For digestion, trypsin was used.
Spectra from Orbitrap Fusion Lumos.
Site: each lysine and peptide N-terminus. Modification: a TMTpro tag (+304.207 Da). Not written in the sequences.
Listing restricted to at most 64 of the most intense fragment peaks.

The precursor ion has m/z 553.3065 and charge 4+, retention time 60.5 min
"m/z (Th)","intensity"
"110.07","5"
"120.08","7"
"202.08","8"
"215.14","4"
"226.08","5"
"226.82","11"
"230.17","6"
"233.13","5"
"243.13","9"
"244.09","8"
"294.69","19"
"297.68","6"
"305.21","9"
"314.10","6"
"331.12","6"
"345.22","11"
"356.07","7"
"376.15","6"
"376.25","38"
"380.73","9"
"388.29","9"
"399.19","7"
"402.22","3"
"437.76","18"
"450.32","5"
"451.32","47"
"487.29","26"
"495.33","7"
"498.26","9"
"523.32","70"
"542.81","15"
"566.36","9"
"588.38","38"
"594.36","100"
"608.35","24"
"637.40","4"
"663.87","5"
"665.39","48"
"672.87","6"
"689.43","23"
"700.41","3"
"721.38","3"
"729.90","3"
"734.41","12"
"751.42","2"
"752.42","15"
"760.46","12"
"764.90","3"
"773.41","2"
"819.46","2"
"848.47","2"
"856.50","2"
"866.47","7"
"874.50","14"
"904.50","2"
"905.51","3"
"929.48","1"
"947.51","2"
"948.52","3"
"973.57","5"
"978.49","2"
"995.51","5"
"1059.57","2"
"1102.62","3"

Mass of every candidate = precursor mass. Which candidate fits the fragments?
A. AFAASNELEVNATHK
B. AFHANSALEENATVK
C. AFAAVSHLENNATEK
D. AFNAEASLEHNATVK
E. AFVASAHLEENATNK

A; AFAASNELEVNATHK. b and y ions matched in the spectrum: 23 for A, 3 for B, 8 for C, 8 for D and 3 for E.

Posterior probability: 0.99
Peak assignments:
mz,ion
110.07,immonium H
120.08,immonium F
202.08,int SN
215.14,int EL-CO
226.08,int NE-H2O
243.13,int EL
244.09,int NE
294.69,y2(2+)
305.21,whole tag
331.12,int SNE
345.22,y3(2+)
376.25,b1
380.73,y4(2+)
437.76,y5(2+)
451.32,y1
487.29,y6(2+)
495.33,a2
523.32,b2
542.81,y7-H2O(2+)
566.36,a3
588.38,y2
594.36,b3
608.35,y8(2+)
637.40,a4
663.87,y9-H2O(2+)
665.39,b4
672.87,y9(2+)
689.43,y3
721.38,y10-NH3(2+)
729.90,y10(2+)
734.41,b5-H2O
752.42,b5
760.46,y4
764.90,y11-NH3(2+)
773.41,y11(2+)
856.50,y5-H2O
866.47,b6
874.50,y5
973.57,y6
995.51,b7
1102.62,y7